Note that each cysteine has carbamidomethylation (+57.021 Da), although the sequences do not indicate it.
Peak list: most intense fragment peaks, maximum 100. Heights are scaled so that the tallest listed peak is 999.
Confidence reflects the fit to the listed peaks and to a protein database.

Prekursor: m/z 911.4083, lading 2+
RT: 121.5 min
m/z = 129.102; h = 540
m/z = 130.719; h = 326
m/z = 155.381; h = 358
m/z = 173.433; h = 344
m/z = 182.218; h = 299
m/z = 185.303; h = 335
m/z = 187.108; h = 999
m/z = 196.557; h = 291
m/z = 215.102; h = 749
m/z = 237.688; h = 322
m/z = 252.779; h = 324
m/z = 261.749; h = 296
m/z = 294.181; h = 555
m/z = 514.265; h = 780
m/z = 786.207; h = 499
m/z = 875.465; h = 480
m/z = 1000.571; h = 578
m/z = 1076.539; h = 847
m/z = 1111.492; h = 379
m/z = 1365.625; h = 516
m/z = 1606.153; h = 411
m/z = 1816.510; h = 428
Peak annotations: 294.181 y2 +FK; 514.265 y4 +GY; 875.465 y7 +TFL; 1076.539 y9 +SN; 215.102 b2 +DV; 129.102 y1-H2O; 187.108 a2
Rank 1: DVQNCESNTFLGYFK (high, 90%)
Elemental formula: C80H116N20O27S | Error: -1.0 ppm | Share of listed intensity explained: 46% | Bond coverage: 5 of 14 | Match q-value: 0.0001 | From protein: Scinderin like b (scinlb, A0A671XT38) | Residues: 145-159 | Organism: Sparus aurata

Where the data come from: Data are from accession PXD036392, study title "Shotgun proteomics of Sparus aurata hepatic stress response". This sample is of Sparus aurata origin. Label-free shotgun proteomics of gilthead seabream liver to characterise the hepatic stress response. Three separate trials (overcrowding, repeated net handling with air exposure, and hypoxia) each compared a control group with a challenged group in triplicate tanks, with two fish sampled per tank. Digested with trypsin. Run on Q Exactive.